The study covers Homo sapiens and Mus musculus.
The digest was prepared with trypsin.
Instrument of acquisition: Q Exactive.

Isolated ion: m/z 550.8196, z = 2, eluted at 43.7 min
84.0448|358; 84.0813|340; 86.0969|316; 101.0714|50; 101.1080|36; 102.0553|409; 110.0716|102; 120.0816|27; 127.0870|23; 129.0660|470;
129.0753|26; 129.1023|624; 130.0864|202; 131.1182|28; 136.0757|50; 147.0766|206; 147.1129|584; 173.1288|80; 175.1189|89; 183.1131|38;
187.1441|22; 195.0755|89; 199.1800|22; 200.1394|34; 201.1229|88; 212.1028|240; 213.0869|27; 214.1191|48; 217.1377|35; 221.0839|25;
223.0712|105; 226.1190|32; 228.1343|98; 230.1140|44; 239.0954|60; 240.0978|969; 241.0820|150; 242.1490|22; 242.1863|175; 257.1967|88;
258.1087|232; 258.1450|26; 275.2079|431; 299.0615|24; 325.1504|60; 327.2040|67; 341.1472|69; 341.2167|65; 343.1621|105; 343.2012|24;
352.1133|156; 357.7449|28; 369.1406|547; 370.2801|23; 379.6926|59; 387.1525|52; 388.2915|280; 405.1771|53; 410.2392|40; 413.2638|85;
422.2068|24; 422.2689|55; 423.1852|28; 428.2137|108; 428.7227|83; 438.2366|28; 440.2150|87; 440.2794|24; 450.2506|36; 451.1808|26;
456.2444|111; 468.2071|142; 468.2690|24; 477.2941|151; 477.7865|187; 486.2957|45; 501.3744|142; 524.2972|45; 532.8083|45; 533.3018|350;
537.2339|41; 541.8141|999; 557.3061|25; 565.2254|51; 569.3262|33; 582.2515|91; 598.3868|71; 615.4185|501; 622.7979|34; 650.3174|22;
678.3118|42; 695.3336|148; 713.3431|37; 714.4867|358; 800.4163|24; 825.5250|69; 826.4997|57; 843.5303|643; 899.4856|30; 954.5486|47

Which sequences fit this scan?
1) EQEVNILKK: 99%

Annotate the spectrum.
84.0448 = immonium E-H2O | 84.0813 = immonium K-NH3 | 86.0969 = immonium L/I | 101.0714 = immonium Q | 101.1080 = immonium K | 102.0553 = a1+ | 129.1023 = y1-H2O+ | 130.0864 = y1-NH3+ | 147.1129 = y1+ | 200.1394 = int. NI-CO | 214.1191 = int. VN | 228.1343 = int. NI | 230.1140 = a2+ | 240.0978 = b2-H2O+ | 241.0820 = b2-NH3+ | 242.1863 = int. LK | 257.1967 = y2-H2O+ | 258.1087 = b2+ | 275.2079 = y2+ | 325.1504 = int. EVN-H2O | 327.2040 = int. VNI | 341.2167 = int. NIL | 343.1621 = int. EVN | 357.7449 = y6++ | 369.1406 = b3-H2O+ | 370.2801 = y3-H2O+ | 387.1525 = b3+ | 388.2915 = y3+ | 413.2638 = y7-H2O++ | 422.2689 = y7++ | 456.2444 = int. EVNI | 468.2071 = b4-H2O+ | 477.2941 = y8-H2O++ | 477.7865 = y8-NH3++ | 486.2957 = y8++ | 501.3744 = y4+ | 541.8141 = p-H2O++ | 582.2515 = b5-H2O+ | 598.3868 = y5-NH3+ | 615.4185 = y5+ | 695.3336 = b6-H2O+ | 713.3431 = b6+ | 714.4867 = y6+ | 825.5250 = y7-H2O+ | 826.4997 = y7-NH3+ | 843.5303 = y7+

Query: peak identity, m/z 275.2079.
m/z 275.2079 represents y2+, namely the last 2 residues (KK), charge 1+.

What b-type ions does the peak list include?
b2, b3 and b6.

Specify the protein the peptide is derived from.
Myosin-9 (MYH9, P35579, Homo sapiens), residues 1166 to 1174.

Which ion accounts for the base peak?
The signal at m/z 541.8141 corresponds to p-H2O++, namely the whole peptide after loss of water.